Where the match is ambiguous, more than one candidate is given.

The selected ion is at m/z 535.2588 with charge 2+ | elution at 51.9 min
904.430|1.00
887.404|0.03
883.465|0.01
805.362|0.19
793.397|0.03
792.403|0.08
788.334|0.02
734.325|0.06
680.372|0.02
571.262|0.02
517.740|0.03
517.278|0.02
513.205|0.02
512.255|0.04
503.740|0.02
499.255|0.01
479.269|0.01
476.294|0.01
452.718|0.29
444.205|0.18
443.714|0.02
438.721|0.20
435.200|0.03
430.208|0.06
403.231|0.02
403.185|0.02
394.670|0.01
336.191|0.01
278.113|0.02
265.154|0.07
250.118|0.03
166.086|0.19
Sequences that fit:
#1 NYGHVYAVF | very high, 99%
Chemical formula: C52H68N12O13; Calculated monoisotopic mass: 1068.5029 Da; Mass error: +0.2 ppm; Matched intensity: 81%; Protein match: Isocitrate dehydrogenase [NAD] subunit gamma, mitochondrial (IDH3G, P51553); Protein's organism: Homo sapiens; Measured neutral mass: 1068.503 Da; Order not shown by the fragments: N1-Y2, G3-V5
Explained peaks:
- 166.09: y1
- 265.15: y2
- 336.19: y3
- 499.26: y4
- 792.40: y7
- 278.11: b2
- 571.26: b5
- 734.33: b6
- 805.36: b7
- 403.19: b7^2
- 904.43: b8
- 452.72: b8^2
- 788.33: b7-NH3
- 394.67: b7-NH3^2
- 887.40: b8-NH3
- 443.71: b8-H2O^2
- 444.21: b8-NH3^2
- 250.12: a2

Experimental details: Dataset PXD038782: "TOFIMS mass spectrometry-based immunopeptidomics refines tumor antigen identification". The sample under study is from Homo sapiens. Sample conditions: extract: HLA ligand immunoaffinity purification; method: Orbitrap Fusion Lumos DDA. Was there a digestion step? No, the peptides were measured without protease treatment. Fragmented by CID.